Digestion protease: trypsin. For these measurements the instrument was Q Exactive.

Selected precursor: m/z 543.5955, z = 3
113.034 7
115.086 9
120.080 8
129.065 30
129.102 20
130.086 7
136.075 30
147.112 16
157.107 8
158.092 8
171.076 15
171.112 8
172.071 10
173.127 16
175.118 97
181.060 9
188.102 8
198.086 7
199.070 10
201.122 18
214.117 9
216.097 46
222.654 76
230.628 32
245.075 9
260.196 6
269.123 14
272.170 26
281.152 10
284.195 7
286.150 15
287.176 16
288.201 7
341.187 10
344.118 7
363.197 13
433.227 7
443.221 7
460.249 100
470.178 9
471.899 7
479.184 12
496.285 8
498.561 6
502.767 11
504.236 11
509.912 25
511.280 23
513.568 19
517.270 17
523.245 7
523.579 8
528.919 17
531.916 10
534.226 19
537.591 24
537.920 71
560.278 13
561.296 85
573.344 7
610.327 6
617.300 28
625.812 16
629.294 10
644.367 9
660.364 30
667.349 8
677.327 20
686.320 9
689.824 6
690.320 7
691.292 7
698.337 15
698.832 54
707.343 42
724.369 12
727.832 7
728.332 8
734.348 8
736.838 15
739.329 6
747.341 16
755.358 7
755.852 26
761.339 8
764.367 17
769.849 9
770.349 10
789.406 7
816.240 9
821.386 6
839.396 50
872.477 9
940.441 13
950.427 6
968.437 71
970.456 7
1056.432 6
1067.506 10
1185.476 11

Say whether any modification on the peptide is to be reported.
No, nothing to report.

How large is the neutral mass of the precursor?
The m/z less the proton mass (1.00728), all multiplied by 3, is 1627.765 Da.

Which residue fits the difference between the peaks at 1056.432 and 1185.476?
A difference of 129.044 is observed; it matches glutamate (E), residue mass 129.043.

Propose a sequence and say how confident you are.
TNYNDRYEEIRR
Estimated confidence: 99%

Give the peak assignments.
175.118 (y1), 222.654 (y3^2), 537.920 (precursor-17^3), 698.832 (y10-17^2), 216.097 (b2), 707.343 (y10^2), 136.075 (Y immonium), 617.300 (y9-17^2), 755.852 (y11-17^2), 509.912 (y11^3), 537.591 (precursor-18^3), 511.280 (y7^2), 764.367 (y11^2), 287.176 (y4^2), 625.812 (y9^2), 698.337 (y10-18^2), 560.278 (y8-17^2), 1185.476 (b9), 502.767 (y7-17^2), 199.070 (b2-17), 158.092 (y1-17), 728.332 (b11^2 iso1), 188.102 (a2), 157.107 (y1-18), 755.358 (y11-18^2), 573.344 (y4), 198.086 (b2-18), 433.227 (y6^2), 727.832 (b11^2), 471.899 (y10^3), 1056.432 (b8)